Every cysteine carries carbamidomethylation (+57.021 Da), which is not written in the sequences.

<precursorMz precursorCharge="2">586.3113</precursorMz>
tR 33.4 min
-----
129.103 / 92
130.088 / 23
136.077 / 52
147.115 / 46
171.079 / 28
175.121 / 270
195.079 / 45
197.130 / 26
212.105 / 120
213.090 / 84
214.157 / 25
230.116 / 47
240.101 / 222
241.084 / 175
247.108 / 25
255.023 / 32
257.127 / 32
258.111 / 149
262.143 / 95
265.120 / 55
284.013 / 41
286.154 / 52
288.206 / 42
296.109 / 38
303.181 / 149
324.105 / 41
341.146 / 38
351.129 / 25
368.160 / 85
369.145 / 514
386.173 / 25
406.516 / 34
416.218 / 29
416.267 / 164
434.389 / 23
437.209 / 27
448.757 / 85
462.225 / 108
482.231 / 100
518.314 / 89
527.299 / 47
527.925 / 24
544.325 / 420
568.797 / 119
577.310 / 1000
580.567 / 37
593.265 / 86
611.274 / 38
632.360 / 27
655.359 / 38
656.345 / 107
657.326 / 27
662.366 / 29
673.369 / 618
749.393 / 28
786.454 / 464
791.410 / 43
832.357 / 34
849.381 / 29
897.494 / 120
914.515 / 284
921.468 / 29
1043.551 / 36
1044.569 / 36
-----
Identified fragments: 175.121 is y_1, 230.116 is a_2, 240.101 is b_2-18, 241.084 is b_2-17, 258.111 is b_2, 286.154 is y_2-17, 303.181 is y_2, 368.160 is b_3-18, 369.145 is b_3-17, 386.173 is b_3, 416.267 is y_3, 448.757 is y_7-18^2, 482.231 is b_4-17, 527.299 is y_4-17, 544.325 is y_4, 577.310 is precursor-18^2, 611.274 is b_5-17, 655.359 is y_5-18, 656.345 is y_5-17, 673.369 is y_5, 786.454 is y_6, 897.494 is y_7-17, 914.515 is y_7, 1043.551 is y_8
Possible peptides: {"QEQLEQLQR": "99%"}
PTMs: none | Chemical formula: C48H82N16O18 | Calculated mass: 1170.5993 Da | Matched intensity: 74% | Source protein: NF-kappa-B essential modulator (IKBKG, Q9Y6K9) | Protein positions: 330-338 | Protein's organism: Homo sapiens

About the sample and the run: Species: Homo sapiens. Tandem mass spectra were obtained by HCD.